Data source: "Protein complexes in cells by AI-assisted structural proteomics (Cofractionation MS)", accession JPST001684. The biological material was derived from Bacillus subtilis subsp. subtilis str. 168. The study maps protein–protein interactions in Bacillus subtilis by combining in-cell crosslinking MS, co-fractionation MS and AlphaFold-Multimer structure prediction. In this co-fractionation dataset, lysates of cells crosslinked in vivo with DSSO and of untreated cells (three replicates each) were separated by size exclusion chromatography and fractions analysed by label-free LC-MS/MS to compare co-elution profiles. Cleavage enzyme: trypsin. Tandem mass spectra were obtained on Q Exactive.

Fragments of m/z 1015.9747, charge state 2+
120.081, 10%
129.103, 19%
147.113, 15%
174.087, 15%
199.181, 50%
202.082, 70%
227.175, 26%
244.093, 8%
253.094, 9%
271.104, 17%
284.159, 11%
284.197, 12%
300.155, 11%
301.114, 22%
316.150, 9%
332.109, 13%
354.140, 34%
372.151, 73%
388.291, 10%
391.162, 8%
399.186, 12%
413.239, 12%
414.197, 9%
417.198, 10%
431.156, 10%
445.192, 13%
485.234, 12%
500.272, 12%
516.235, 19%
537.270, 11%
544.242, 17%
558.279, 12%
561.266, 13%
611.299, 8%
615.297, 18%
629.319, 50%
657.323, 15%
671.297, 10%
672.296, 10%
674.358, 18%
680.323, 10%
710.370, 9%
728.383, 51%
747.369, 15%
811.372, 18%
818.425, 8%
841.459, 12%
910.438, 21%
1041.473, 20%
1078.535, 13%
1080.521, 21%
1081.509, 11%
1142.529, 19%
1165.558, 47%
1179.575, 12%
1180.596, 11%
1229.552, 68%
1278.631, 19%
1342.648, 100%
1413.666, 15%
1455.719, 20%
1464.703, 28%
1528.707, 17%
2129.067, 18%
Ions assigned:
1342.648,y12
372.151,b4-H2O
202.082,b2
1229.552,y11
1165.558,y11-CH4SO
1464.703,y14-CH4SO
910.438,y8
1041.473,y9
1142.529,y10
129.103,y1-H2O
811.372,y7
271.104,b3-H2O
1528.707,y14
147.113,y1
1413.666,y13
747.369,y7-CH4SO
174.087,a2
1078.535,y10-CH4SO
485.234,b5-H2O
413.239,IDAL internal
300.155,IDA internal
672.296,b7-NH3
671.297,b7-H2O
417.198,STID internal
680.323,y6
Peptide matches:
- NSSTIDALSTMVMEGSM(+15.99)IK (confidence 85%)
- NSSTIDALSTMVM(+15.99)EGSMIK (confidence 10%)
Positional isomers that this scan does not fully resolve.
Modified residues: oxidation on M17
Elemental formula: C82H143N21O32S3
Share of listed intensity explained: 51%
Bonds covered: 11 of 18
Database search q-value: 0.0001
Protein: Glyceraldehyde-3-phosphate dehydrogenase (gap, A0AAQ3EYH4)
Residues: 290-308
Taxon: Bacillus subtilis
Precursor neutral mass: 2029.935 Da
Stretches of unproven order: N1-S2, S3-I5, E14-I18